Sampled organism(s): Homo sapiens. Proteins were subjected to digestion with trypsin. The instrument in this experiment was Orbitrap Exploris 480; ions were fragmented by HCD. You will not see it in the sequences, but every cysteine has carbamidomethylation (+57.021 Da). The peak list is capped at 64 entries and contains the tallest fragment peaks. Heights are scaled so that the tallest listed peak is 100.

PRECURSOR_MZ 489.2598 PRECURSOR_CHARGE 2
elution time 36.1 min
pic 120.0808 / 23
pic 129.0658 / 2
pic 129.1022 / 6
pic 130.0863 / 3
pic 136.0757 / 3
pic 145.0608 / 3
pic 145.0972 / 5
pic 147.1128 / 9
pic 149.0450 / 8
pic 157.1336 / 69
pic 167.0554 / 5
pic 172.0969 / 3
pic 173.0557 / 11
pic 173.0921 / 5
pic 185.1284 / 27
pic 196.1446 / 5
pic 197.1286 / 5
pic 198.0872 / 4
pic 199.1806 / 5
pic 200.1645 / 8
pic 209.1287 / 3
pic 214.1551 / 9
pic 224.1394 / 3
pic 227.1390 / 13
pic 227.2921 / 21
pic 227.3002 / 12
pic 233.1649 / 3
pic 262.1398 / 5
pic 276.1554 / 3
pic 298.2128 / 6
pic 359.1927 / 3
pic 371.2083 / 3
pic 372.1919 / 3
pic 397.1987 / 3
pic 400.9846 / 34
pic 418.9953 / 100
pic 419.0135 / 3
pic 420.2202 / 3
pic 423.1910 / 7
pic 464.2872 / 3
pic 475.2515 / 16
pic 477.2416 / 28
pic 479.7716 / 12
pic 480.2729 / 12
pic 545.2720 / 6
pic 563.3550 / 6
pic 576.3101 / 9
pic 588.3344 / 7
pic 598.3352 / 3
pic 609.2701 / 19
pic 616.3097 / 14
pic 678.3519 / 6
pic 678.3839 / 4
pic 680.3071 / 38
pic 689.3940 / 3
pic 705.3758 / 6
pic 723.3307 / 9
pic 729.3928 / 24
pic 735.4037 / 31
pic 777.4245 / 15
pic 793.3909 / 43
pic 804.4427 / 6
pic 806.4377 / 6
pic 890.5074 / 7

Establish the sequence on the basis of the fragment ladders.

The precursor at m/z 489.2598, charge 2+, has a neutral mass of 976.505 Da.

y series, reading in from the C-terminus, initial value water plus a proton (19.018):
y1 147.1128: +128.0950 = K
y2 276.1554: +129.0426 = E
y3 423.1910: +147.0356 = M(+15.99)
y4 609.2701: +186.0791 = W
y5 680.3071: +71.0370 = A
y6 793.3909: +113.0838 = L/I
From: last y ion; to: whole peptide (MH+); difference: 184.12 = perhaps A + L/I (order unknown)

b fragments, read from the N-terminus, starting with one proton (1.007):
b2 185.1284: +184.1211 = perhaps A + L/I (order unknown)
b3 298.2128: +113.0844 = L/I

These steps get as far as [gap 184.1211]LAWM[Oxidation]EK, leaving the gaps open. Leu and Ile weigh the same, so both are written L.

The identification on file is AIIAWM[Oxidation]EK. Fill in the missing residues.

- AI: calculated 184.121, observed 184.1211
Whole peptide: calculated 976.505 Da, measured 976.505.

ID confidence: 99%
Annotation:
a(2): 157.13
y(6): 793.39
y(5): 680.31
b(2): 185.13
y(6)-CH4SO: 729.39
y(4): 609.27
y(5)-CH4SO: 616.31
y(1): 147.11
y(3): 423.19
b(3): 298.21
y(4)-CH4SO: 545.27
y(1)-H2O: 129.10
y(3)-CH4SO: 359.19
internal-IAW: 371.21
y(6)²⁺: 397.20
y(1)-NH3: 130.09
y(2): 276.16
Probable second peptide in the scan: DGAGDVAFVK (2+), giving b(2) 173.06, y(4) 464.29, y(5) 563.36, y(6) 678.38, y(7) 735.40, y(8) 806.44